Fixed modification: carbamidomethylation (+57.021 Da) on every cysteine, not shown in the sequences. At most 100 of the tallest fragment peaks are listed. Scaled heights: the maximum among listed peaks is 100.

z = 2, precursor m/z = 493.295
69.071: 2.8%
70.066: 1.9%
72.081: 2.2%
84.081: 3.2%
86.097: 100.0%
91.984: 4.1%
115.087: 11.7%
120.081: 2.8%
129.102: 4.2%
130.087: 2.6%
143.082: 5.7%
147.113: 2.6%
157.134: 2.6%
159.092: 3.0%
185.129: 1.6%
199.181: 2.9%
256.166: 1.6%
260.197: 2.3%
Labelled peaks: y(1) at 147.113; y(2) at 260.197; b(2) at 143.082; b(3) at 256.166; y(1)-18 at 129.102; y(1)-17 at 130.087; a(2) at 115.087; AI-28 internal at 157.134; AI internal at 185.129; imm K-17 at 84.081; imm L/I at 86.097; imm W at 159.092
Possible identities:
1. AAILNGWLK | high
Cleavages seen: 4 of 8; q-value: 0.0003; Protein: Delta-aminolevulinic acid dehydratase (hemB, A0A289GFR6); Residues: 293-301; Protein's organism: Vibrio anguillarum; Observed mass: 984.575 Da

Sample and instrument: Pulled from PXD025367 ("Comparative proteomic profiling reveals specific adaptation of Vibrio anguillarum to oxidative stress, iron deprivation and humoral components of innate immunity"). The sample was obtained from Vibrio anguillarum. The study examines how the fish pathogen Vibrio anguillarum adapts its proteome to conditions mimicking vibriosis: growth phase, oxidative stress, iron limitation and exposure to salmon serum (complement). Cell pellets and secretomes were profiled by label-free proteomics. The proteins were cleaved with trypsin. MS2 spectra: HCD, acquired on Q Exactive.